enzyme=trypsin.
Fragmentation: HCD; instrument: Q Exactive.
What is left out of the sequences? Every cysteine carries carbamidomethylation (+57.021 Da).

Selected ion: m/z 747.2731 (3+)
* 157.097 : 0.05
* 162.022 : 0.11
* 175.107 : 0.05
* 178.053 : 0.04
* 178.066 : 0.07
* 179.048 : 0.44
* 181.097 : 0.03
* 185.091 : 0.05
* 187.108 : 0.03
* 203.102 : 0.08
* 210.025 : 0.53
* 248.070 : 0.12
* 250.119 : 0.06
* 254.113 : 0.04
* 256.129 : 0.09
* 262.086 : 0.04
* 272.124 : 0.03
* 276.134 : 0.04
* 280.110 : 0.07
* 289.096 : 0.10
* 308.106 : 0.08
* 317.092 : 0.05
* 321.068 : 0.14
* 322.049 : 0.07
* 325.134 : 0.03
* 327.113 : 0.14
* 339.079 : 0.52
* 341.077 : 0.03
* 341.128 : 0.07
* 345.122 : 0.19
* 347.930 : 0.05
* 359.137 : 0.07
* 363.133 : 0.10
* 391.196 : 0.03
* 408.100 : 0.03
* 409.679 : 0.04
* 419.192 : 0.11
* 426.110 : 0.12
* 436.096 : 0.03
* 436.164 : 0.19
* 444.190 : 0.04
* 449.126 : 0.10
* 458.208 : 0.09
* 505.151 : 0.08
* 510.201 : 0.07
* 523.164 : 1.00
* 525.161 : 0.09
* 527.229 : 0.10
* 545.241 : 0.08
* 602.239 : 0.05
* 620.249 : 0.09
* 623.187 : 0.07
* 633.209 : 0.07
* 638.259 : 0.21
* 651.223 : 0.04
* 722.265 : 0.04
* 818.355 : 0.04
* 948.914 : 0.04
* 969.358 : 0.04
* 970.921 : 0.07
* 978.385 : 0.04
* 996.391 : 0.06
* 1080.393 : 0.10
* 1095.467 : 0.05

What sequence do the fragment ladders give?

Precursor at m/z 747.2731 and 3+, hence neutral mass 2238.797 Da.

y series, reading in from the C-terminus, initial value water plus a proton (19.018):
y1 179.048: +160.030 = C(+57.02)
y2 339.079: +160.031 = C(+57.02)
y3 426.110: +87.031 = S
y4 523.164: +97.054 = P
y5 651.223: +128.059 = Q
From the last y ion up to MH+: 1588.58 = a gap, left open

b ions in order from the N-terminus, measured from a proton (1.007):
b2 203.102: +202.095 = maybe A + M, or T + T; order not shown
b3 363.133: +160.031 = C(+57.02)
b4 510.201: +147.068 = F
b5 638.259: +128.058 = Q
b? 996.391: +358.132 = a gap, left open
b? 1095.467: +99.076 = V

Joining the ladders at b 1095.467 and y 651.223: 494.12 = a gap, left open

Partial sequence: [202.095 Da]CFQ[358.132 Da]V[494.12 Da]QPSCC.

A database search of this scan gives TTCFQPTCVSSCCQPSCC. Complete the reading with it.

- TT: calculated 202.095, observed 202.095
- PTC[+57.0215]: calculated 358.131, observed 358.132
- SSC[+57.0215]C[+57.0215]: calculated 494.125, observed 494.12
Total: 2238.793 Da calculated, 2238.797 Da from the precursor.

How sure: confident
Interpreted peaks: 175.107 (a2), 179.048 (y1), 185.091 (b2-18), 187.108 (int VS), 203.102 (b2), 248.070 (int SC), 262.086 (int TC), 276.134 (int FQ), 280.110 (int CF-28), 289.096 (int CQ), 308.106 (int CF), 321.068 (y2-18), 339.079 (y2), 341.128 (int PTC-18), 345.122 (b3-18), 359.137 (int PTC), 363.133 (b3), 408.100 (y3-18), 426.110 (y3), 436.164 (int CFQ), 449.126 (int CCQ), 458.208 (int PTCV), 505.151 (y4-18), 510.201 (b4), 523.164 (y4), 545.241 (int PTCVS), 620.249 (b5-18), 633.209 (y5-18), 638.259 (b5), 651.223 (y5), 818.355 (b7-18), 978.385 (b8-18), 996.391 (b8), 1095.467 (b9)